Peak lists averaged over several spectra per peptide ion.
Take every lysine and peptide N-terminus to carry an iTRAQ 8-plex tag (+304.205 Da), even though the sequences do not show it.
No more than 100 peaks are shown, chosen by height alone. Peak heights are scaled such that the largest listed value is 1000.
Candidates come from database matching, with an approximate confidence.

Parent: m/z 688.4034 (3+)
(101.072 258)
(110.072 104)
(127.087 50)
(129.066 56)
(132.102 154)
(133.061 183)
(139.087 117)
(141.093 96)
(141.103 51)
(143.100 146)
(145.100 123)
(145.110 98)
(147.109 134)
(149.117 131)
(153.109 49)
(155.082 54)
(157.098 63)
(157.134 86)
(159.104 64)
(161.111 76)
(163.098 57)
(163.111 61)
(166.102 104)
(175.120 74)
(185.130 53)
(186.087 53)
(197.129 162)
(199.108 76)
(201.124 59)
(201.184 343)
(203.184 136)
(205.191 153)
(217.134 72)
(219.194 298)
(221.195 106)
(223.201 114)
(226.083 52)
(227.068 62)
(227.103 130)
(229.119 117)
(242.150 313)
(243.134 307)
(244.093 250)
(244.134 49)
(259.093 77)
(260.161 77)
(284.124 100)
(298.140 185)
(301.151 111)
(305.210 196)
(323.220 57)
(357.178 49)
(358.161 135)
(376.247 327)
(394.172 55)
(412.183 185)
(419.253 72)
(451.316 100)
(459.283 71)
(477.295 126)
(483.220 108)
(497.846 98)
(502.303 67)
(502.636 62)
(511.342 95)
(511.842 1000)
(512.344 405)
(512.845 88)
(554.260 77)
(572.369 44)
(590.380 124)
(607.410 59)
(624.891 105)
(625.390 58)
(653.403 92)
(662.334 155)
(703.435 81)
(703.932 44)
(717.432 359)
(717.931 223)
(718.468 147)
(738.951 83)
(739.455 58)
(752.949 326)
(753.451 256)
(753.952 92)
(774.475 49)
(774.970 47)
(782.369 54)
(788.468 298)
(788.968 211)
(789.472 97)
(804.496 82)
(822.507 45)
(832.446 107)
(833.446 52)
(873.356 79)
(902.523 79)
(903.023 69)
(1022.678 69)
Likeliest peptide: ATLKPEGQAALDQL, very high
Molecular formula: C77[13C]14H155N23[15N]2O28; Matched intensity: 51%; Bonds covered: 11 of 13; From protein: Outer membrane protein A (ompA, P0A910); Location: 228-241; Protein's organism: Escherichia coli; Stretches of unproven order: P5-E6, L11-D12
Fragment annotation:
b4++: 511.842
b4++ iso1: 512.344
b8++: 717.432
b1: 376.247
b9++: 752.949
y2-H2O: 242.150
y2-NH3: 243.134
b10++: 788.468
imm(Q): 101.072
b9++ iso1: 753.451
b8++ iso1: 717.931
b10++ iso1: 788.968
intact tag: 305.210
internal-PEGQ: 412.183
y1: 132.102
y3-NH3: 358.161
b2: 477.295
b3: 590.380
internal-PEGQA: 483.220
b6++: 624.891
internal-PEG: 284.124
b10++ iso2: 789.472
b7++: 653.403
b9++ iso2: 753.952
b4++ iso2: 512.845
b12++: 902.523
internal-PEGQAA: 554.260
y2: 260.161
b2-H2O: 459.283
b12++ iso1: 903.023
b4: 1022.678
b6++ iso1: 625.390
y3-H2O: 357.178
y2-NH3 iso1: 244.134
b3-H2O: 572.369

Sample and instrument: Sampled organism(s): Escherichia coli. Note that fragmentation was by HCD.